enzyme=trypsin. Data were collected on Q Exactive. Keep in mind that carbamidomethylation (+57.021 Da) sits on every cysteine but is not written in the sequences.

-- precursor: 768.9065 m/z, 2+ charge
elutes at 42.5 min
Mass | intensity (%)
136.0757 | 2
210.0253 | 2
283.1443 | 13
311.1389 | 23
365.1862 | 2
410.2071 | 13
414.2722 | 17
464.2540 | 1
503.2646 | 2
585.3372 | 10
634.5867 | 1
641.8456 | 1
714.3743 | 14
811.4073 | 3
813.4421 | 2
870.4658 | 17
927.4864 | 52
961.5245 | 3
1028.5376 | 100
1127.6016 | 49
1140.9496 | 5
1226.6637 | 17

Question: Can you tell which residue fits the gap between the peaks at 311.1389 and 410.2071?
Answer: Spacing 99.0682 -> valine (V), residue mass 99.0684.

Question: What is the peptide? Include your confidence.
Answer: YFVVTGGVEGNPGLK - 0.99

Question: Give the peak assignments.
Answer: y4 = 414.2722, y6 = 585.3372, y7 = 714.3743, y8 = 813.4421, y9 = 870.4658, y10 = 927.4864, y10²⁺ = 464.2540, y11 = 1028.5376, y12 = 1127.6016, y13 = 1226.6637, b2 = 311.1389, b3 = 410.2071, a2 = 283.1443, immonium Y = 136.0757

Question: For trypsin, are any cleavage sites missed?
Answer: No.

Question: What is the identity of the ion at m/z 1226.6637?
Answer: The m/z 1226.6637 peak is y13, meaning the last 13 residues (VVTGGVEGNPGLK), charge 1+.